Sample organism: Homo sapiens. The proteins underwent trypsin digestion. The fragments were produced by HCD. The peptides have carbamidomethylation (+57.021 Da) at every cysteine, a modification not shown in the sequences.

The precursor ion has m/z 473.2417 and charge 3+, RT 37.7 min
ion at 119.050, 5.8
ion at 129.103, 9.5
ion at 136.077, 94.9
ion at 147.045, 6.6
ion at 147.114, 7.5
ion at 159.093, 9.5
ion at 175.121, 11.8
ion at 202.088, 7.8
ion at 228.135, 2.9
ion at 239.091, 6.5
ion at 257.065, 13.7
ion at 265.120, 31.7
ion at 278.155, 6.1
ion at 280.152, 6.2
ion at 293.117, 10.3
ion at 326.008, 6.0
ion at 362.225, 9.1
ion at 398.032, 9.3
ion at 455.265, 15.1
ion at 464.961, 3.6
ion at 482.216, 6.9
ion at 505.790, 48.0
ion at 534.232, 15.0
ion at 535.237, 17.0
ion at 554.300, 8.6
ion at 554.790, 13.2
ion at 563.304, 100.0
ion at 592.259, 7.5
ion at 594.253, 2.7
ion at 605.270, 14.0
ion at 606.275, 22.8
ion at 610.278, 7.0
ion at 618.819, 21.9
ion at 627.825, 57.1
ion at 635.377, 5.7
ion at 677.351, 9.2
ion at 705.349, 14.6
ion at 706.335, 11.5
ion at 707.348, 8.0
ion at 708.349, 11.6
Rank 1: YEDTWAALHRR
How sure: 99%
Precursor error: +9.5 ppm; Share of listed intensity explained: 65%; Cleavages seen: 6 of 10; Protein match: Dysbindin (DTNBP1, Q96EV8); Protein positions: 55-65; Protein's organism: Homo sapiens; Precursor neutral mass: 1416.703 Da; Residues the ladder does not order: A6-R10
Assignments: 136.077 [immonium Y], 159.093 [immonium W], 175.121 [y1], 265.120 [a2], 293.117 [b2], 362.225 [y6++], 455.265 [y7++], 505.790 [y8++], 554.300 [y9-H2O++], 554.790 [y9-NH3++], 563.304 [y9++], 618.819 [y10-H2O++], 627.825 [y10++], 635.377 [y5-NH3]